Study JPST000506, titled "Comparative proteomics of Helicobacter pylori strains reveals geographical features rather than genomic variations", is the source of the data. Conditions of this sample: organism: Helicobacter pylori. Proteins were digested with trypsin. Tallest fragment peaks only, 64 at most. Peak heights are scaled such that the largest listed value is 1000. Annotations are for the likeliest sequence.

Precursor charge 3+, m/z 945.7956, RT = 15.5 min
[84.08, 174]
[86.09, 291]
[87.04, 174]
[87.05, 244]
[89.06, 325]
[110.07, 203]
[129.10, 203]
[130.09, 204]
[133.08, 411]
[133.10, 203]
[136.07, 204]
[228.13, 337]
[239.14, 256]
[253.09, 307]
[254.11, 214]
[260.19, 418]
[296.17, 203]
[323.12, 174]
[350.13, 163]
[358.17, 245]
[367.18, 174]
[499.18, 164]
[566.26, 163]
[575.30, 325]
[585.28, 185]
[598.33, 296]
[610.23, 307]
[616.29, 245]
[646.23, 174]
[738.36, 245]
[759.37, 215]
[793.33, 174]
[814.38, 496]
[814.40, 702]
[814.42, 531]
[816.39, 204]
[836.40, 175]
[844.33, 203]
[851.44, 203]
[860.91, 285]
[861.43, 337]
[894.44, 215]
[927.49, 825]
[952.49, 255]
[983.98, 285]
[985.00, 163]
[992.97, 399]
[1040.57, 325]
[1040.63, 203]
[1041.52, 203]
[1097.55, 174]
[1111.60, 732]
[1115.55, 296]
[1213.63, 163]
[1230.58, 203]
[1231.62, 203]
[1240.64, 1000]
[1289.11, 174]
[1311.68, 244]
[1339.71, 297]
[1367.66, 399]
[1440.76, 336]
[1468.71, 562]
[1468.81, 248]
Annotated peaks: 575.30 y5 | 738.36 y6 +Y | 851.44 y7 +I | 952.49 y8 +T | 1115.55 y9 +Y | 1230.58 y10 +D | 1367.66 y11 +H | 598.33 b5 | 814.40 b7 +TD | 927.49 b8 +L | 1040.57 b9 +I | 1111.60 b10 +A | 1240.64 b11 +E | 1339.71 b12 +V | 860.91 b15^2+ +EHD | 992.97 b17^2+ +YT | 130.09 y1-NH3 | 1097.55 y9-H2O | 296.17 b2-NH3 | 983.98 b17-H2O^2+
Likeliest peptide: (cam)-VRLGDTDLIAEVEHDYTIYGEELK
Assignment confidence: 0.55
Could also be: VRLGD(cam)TDLIAEVEHDYTIYGEELK (prob. 0.05)
Positional isomers that this scan does not fully resolve.
Neutral mass: 2834.365 Da